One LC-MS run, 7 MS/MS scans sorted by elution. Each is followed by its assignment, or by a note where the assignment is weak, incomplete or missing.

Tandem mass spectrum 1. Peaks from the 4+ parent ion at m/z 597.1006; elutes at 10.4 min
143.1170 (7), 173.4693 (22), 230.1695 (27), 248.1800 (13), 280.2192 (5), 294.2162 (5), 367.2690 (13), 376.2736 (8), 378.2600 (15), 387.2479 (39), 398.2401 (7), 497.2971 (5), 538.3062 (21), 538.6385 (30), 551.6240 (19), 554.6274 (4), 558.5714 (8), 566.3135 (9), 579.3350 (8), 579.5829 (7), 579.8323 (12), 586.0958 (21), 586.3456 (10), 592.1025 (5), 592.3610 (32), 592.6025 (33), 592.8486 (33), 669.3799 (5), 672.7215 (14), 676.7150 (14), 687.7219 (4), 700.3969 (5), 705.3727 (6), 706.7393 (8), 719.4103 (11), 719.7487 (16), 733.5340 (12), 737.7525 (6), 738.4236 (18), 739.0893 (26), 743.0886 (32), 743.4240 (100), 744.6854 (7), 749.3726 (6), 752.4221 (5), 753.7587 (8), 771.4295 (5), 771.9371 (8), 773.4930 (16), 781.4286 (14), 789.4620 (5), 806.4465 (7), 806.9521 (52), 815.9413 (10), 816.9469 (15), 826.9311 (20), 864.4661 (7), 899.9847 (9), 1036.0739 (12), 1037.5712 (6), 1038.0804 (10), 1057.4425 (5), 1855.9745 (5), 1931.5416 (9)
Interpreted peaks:
y(11)++: 806.95
b(3)++: 387.25
parent-NH3++++: 592.85
parent-H2O++++: 592.60
y(11)+++ isotope: 538.64
intact tag: 230.17
y(11)+++: 538.31
b(12)++: 826.93
b(3): 773.49
y(2)++: 367.27
y(2): 733.53
y(13)++: 899.98
y(1): 376.27
b(8)-NH3++: 579.34
y(10)++ isotope: 771.94
y(12)++: 864.47
b(1)++: 294.22
y(8)++: 700.40
y(10)++: 771.43
Top hit: [TMT6plex]-K[TMT6plex]ADAAASTQNVDK[TMT6plex]K[TMT6plex], carrying a sodium ion in place of a proton (+21.982 Da) at an undetermined site, 90%

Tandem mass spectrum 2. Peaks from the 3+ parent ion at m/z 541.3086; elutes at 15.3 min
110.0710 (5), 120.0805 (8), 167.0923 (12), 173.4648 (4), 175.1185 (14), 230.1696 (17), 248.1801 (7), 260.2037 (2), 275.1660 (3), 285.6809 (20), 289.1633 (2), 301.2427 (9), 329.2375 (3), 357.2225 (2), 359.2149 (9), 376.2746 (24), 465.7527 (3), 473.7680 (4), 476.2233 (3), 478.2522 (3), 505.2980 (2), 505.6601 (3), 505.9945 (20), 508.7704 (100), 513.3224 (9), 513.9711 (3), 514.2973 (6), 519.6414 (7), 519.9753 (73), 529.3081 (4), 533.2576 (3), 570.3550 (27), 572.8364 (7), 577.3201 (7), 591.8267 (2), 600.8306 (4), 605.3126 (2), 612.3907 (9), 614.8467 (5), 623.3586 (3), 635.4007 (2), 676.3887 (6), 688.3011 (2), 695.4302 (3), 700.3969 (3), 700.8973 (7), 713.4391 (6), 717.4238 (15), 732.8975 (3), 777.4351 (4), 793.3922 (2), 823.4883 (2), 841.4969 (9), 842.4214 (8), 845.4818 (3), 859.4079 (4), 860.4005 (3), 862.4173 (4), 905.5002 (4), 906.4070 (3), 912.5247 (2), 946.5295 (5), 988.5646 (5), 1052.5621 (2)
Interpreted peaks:
parent-CH4SO+++: 519.98
y(2): 570.36
y(1): 376.27
y(2)++: 285.68
intact tag: 230.17
y(3): 717.42
y(3)++: 359.21
b(4)-CH4SO: 612.39
b(3)-CH4SO: 513.32
b(6)-CH4SO: 841.50
immonium F: 120.08
b(3): 577.32
y(7)++: 572.84
b(4): 676.39
y(6)-H2O++: 514.30
b(5)-CH4SO: 713.44
b(7)-CH4SO: 988.56
immonium H: 110.07
y(5): 946.53
y(8)-NH3++: 614.85
b(5): 777.44
y(5)++: 473.77
b(6): 905.50
y(4): 845.48
y(8)++: 623.36
b(2): 478.25
y(3)-NH3: 700.40
b(7): 1052.56
Top hit: [TMT6plex]-M[Oxidation]TVVTQFH[Carbamidomethyl]K[TMT6plex], 90%

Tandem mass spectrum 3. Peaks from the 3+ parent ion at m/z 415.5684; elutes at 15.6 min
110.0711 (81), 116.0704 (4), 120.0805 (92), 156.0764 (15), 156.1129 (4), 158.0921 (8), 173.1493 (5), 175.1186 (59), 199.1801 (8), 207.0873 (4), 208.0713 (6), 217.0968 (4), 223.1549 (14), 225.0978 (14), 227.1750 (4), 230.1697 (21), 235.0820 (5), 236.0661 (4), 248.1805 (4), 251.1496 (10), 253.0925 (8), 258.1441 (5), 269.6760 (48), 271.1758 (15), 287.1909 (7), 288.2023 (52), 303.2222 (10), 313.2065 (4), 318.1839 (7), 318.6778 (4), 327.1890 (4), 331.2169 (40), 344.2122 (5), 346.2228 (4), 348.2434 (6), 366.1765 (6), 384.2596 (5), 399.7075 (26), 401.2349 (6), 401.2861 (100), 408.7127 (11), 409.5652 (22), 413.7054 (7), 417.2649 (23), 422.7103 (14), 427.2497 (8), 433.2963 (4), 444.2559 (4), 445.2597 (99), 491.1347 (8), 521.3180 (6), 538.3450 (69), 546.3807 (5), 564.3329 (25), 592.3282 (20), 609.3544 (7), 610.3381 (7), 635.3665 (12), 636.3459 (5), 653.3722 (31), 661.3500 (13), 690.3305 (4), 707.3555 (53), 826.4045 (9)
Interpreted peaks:
y(3): 401.29
b(2): 445.26
immonium F: 120.08
immonium H: 110.07
y(4): 538.35
y(1): 175.12
b(4): 707.36
y(2): 288.20
y(4)++: 269.68
b(1): 331.22
y(5): 653.37
a(3): 564.33
a(2): 417.26
parent-H2O+++: 409.57
intact tag: 230.17
b(3): 592.33
y(2)-NH3: 271.18
internal HI-CO: 223.15
internal N[Deamidated]H-CO: 225.10
b(5)++: 422.71
internal HI: 251.15
a(1): 303.22
b(5)-H2O: 826.40
internal IL-CO: 199.18
internal N[Deamidated]H: 253.09
b(2)-H2O: 427.25
y(1)-NH3: 158.09
b(5)-H2O++: 413.71
y(4)-NH3: 521.32
internal N[Deamidated]HI: 366.18
y(5)-NH3: 636.35
y(3)-NH3: 384.26
internal IL: 227.18
b(4)-NH3: 690.33
y(5)-NH3++: 318.68
y(5)++: 327.19
Top hit: [TMT6plex]-TNFN[Deamidated]HILR, 99%

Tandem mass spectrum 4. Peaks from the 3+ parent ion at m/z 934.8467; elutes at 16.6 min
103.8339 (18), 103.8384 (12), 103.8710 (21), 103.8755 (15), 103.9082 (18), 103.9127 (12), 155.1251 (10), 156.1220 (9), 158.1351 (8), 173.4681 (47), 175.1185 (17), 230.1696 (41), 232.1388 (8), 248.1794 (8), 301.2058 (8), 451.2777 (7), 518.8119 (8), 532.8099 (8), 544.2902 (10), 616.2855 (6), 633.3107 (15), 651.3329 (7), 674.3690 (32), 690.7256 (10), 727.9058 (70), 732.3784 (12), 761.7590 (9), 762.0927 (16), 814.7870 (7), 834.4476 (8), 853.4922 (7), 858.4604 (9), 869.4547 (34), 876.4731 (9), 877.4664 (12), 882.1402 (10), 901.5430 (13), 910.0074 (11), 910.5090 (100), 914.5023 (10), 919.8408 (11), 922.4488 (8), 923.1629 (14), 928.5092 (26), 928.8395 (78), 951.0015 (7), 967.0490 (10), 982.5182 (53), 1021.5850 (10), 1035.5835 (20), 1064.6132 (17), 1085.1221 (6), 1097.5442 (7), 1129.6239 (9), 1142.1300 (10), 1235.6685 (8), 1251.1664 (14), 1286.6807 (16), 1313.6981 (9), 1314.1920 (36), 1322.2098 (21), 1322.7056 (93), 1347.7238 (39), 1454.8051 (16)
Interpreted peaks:
b(10)++: 910.51
parent-NH3+++: 928.84
y(10)++: 727.91
y(8): 982.52
intact tag: 230.17
b(8): 1347.72
b(17)++: 1314.19
b(8)++: 674.37
parent-H2O+++: 928.51
b(12)++: 1035.58
b(5): 1064.61
y(1): 175.12
y(10): 1454.81
y(5): 633.31
y(17)++: 1251.17
b(4): 901.54
y(6): 732.38
b(14)++: 1142.13
b(3): 544.29
b(11)++: 967.05
y(15)++: 1129.62
y(17)+++: 834.45
b(1): 301.21
y(2): 232.14
b(5)++: 532.81
b(4)++: 451.28
y(14)++: 951.00
y(9): 1097.54
b(13)++: 1085.12
y(5)-NH3: 616.29
Top hit: [TMT6plex]-ANEK[TMT6plex]YPADK[TMT6plex]DIHVNWTGR via the M+1 peak, 99%

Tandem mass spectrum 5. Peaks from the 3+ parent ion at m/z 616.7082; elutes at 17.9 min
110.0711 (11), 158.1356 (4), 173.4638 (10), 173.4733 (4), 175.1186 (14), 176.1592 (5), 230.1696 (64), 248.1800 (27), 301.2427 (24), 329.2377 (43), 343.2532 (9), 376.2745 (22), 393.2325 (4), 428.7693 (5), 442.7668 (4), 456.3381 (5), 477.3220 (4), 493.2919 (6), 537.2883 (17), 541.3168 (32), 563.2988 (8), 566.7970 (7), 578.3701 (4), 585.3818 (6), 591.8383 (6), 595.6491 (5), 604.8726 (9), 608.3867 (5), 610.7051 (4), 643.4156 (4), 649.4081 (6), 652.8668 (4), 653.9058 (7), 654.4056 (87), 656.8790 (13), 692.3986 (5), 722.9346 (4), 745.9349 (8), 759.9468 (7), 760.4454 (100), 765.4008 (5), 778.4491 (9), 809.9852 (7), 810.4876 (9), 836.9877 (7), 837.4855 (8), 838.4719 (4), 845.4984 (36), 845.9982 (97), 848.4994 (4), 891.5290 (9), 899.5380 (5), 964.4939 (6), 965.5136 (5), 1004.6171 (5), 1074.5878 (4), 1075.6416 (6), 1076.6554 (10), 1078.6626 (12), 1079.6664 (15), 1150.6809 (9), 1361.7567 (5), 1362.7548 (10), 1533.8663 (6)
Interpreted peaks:
y(9)++: 760.45
y(7)++: 654.41
intact tag: 230.17
b(1): 329.24
b(3): 541.32
a(1): 301.24
y(1): 376.27
y(6)++: 604.87
parent-H2O+++: 610.71
Top hit: [TMT6plex]-VPDVPK[TMT6plex]ENLK[TMT6plex], carrying a sodium ion in place of a proton (+21.982 Da) at an undetermined site, 30% / something unlisted, 70%

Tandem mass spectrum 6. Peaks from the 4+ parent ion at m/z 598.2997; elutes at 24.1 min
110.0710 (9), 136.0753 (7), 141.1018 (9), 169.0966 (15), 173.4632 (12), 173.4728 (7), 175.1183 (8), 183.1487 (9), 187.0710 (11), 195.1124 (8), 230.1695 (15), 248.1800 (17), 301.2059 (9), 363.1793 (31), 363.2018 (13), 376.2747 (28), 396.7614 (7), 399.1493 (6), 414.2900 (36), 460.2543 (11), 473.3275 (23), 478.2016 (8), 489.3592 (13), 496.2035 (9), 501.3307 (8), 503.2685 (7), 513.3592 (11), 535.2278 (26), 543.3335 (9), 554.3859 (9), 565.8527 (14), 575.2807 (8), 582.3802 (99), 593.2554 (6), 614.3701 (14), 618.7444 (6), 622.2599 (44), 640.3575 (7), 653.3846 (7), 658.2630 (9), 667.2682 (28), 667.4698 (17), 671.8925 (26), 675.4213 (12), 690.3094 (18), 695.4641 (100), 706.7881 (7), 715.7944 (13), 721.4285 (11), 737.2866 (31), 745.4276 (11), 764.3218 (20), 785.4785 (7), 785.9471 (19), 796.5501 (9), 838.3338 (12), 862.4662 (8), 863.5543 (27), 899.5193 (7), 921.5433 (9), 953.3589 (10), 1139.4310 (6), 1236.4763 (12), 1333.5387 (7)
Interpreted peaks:
b(5): 695.46
b(4): 582.38
y(6): 622.26
b(2): 414.29
y(3): 363.18
y(7): 737.29
y(13)++: 667.27
b(7): 863.55
y(5): 535.23
y(15)++: 764.32
a(5): 667.47
internal PA: 169.10
intact tag: 230.17
y(14)++: 715.79
internal PAPP: 363.20
y(8): 838.33
y(12): 1236.48
internal PAPPP: 460.25
internal GE: 187.07
y(9): 953.36
internal PPGED: 496.20
internal PA-CO: 141.10
a(4): 554.39
y(13)-H2O++: 658.26
b(1): 301.21
internal PP: 195.11
y(4): 478.20
y(1): 175.12
internal PPPPGE: 575.28
y(13): 1333.54
y(14)-H2O++: 706.79
internal PPPGED: 593.26
internal PGED: 399.15
y(11): 1139.43
y(12)++: 618.74
Top hit: [TMT6plex]-ALPALPAPPPPGEDTDSGN[Deamidated]GMR, 98%

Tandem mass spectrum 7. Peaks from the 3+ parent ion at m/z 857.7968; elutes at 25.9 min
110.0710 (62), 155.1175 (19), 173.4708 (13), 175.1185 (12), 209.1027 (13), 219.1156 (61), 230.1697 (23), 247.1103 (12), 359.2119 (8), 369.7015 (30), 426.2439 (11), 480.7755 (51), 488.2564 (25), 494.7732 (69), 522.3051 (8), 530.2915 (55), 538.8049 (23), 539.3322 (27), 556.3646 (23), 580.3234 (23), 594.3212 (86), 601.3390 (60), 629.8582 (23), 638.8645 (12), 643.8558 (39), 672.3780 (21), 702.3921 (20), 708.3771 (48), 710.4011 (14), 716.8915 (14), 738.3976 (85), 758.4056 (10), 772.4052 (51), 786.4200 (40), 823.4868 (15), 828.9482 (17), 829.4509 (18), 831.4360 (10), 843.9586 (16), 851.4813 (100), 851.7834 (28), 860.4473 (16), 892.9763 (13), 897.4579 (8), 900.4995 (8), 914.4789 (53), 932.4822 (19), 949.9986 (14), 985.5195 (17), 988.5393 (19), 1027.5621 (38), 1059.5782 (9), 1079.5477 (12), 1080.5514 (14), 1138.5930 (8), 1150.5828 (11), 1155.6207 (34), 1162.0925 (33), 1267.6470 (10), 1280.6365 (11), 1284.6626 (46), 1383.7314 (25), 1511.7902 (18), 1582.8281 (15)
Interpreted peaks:
b(5): 851.48
b(8)++: 594.32
b(4): 738.40
b(6)++: 494.77
immonium H: 110.07
b(3): 601.34
b(7)++: 530.29
y(8): 914.48
b(11)++: 772.41
b(10)++: 708.38
y(11): 1284.66
y(7): 786.42
b(9)++: 643.86
y(9): 1027.56
y(10): 1155.62
b(4)++: 369.70
parent-NH3+++: 851.78
y(12): 1383.73
y(4): 488.26
intact tag: 230.17
y(6): 672.38
b(6): 988.54
b(12)++ isotope: 829.45
y(13): 1511.79
b(15)++: 985.52
b(12)++: 828.95
y(15)++: 860.45
y(14): 1582.83
a(5): 823.49
a(4): 710.40
b(14)++: 950.00
b(13)++: 892.98
internal HA: 209.10
y(1): 175.12
b(5)++: 426.24
y(11)-NH3: 1267.65
b(7): 1059.58
y(10)-NH3: 1138.59
y(8)-NH3: 897.46
b(1): 359.21
Top hit: [TMT6plex]-EIEHLHAQVEQLQNAIANQR via the M+1 peak, 90%

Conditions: Material from Thermochaetoides thermophila was analysed. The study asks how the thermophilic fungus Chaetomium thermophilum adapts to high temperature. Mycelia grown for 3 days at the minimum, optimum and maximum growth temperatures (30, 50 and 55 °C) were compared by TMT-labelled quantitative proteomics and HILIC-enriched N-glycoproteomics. Digestion was done with trypsin. Setup: Q Exactive Plus, HCD.